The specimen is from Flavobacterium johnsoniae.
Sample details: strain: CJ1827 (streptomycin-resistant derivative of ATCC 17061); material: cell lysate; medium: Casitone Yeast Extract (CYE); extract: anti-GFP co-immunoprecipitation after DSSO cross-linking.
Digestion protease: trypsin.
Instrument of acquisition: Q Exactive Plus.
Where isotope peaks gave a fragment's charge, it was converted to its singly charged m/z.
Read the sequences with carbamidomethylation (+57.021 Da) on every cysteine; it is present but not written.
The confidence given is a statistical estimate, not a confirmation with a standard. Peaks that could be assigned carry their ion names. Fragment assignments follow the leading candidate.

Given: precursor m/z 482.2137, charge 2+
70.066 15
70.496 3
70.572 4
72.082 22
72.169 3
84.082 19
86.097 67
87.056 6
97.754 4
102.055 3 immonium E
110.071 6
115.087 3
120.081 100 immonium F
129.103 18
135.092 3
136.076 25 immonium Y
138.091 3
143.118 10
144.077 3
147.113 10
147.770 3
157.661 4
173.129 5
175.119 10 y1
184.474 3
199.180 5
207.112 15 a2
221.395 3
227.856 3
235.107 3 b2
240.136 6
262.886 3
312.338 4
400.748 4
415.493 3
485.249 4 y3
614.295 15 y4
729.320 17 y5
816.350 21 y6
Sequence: FSDEFYR (confidence 0.99)
Modifications: none
Mass error: -0.6 ppm
Cleavages seen: 5 of 6
Measured neutral mass: 962.413 Da
Order taken from the database: F5-Y6